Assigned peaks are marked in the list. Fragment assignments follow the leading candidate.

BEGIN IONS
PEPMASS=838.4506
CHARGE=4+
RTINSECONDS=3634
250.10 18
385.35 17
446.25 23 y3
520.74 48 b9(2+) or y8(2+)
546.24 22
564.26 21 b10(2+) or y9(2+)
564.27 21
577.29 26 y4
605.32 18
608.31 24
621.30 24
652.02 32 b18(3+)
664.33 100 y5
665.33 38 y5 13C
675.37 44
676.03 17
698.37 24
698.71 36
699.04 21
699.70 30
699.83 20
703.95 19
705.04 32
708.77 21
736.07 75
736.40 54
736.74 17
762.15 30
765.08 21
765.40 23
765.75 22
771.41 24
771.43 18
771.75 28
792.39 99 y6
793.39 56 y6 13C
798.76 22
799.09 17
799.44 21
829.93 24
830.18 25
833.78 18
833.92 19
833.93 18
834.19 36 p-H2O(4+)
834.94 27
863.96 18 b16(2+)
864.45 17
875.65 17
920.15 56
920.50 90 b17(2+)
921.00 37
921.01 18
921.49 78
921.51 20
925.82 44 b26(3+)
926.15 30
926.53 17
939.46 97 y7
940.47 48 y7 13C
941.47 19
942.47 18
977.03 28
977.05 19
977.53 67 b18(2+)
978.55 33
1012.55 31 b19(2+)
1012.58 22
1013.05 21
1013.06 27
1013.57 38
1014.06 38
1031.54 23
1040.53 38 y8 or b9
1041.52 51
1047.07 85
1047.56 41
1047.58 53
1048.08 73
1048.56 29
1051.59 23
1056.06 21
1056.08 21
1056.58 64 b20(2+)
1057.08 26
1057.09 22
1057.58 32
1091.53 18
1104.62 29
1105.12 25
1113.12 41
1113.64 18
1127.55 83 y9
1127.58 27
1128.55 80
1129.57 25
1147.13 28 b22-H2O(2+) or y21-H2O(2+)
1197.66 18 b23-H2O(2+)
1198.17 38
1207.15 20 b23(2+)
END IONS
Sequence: VVAPPERKYSVWIGGSILASLSTFQSMWIK
How sure: 99%
PTMs: none
Theoretical neutral mass: 3349.7897 Da
Error: -4.9 ppm
Matched intensity: 33%
Protein: Actin (O65204)
Residues: 331-360
Measured neutral mass: 3349.773 Da

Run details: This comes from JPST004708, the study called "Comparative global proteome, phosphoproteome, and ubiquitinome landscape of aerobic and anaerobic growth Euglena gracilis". This sample is of Euglena gracilis origin. Euglena gracilis cells were grown aerobically in nitrogen-free medium and then shifted to sealed, dark, non-shaken anaerobic incubation for 2 days, to study metabolic adaptation to anoxia. Global proteome, phosphoproteome and ubiquitome were profiled with three biological replicates per condition; these runs are the ubiquitinome (K-GG enriched) set. Recorded for this sample: strain: NIES-48; material: cells; treatment: anaerobic (sealed, dark, no shaking, 2 days); medium: nitrogen-free modified Cramer-Myers medium pH 3.5; extract: K-epsilon-GG ubiquitin remnant peptide enrichment; method: timsTOF HT, 60 min gradient, DDA. Proteolysis: trypsin. Low-resolution MS/MS; allow 0.5 m/z on fragment masses.